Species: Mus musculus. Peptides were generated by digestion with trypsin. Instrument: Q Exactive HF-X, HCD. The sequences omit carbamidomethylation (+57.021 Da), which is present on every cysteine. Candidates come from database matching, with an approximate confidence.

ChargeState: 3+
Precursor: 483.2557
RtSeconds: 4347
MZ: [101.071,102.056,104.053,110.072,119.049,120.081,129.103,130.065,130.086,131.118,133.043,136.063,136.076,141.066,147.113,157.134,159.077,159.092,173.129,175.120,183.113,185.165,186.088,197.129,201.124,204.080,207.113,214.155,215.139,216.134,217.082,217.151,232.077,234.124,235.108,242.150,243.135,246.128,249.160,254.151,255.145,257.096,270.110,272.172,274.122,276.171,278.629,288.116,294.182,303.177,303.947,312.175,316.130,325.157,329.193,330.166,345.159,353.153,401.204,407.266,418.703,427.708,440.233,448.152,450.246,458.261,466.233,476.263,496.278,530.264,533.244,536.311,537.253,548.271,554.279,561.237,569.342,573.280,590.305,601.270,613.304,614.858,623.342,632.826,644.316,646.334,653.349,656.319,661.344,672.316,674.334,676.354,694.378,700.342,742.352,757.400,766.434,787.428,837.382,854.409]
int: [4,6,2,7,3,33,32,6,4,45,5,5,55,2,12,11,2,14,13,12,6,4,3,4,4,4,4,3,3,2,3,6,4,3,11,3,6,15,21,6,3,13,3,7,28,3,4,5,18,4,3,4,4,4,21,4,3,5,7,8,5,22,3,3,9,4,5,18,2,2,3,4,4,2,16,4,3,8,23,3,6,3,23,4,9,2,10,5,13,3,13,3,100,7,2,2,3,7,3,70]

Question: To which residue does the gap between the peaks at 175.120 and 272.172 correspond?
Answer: The residue mass of proline (P) is 97.053, which matches the gap of 97.052.

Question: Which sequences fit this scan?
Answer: SKLESELANFGPR, probability 99%

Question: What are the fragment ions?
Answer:
120.08: immonium F
590.31: y5+
329.19: y3+
476.26: y4+
674.33: b6+
661.34: y6+
175.12: y1+
644.32: y6-NH3+
573.28: y5-NH3+
787.43: b7+
272.17: y2+
102.06: immonium E
656.32: b6-H2O+
458.26: b4+
255.15: y2-NH3+
757.40: y7-NH3+
216.13: b2+
Likely interfering peptide: LCASELFK (2+), giving y1+ 147.11, b2+ 274.12, y2+ 294.18, b3+ 345.16, y3+ 407.27, y4+ 536.31, b5+ 561.24, y5+ 623.34, y6+ 694.38, y7+ 854.41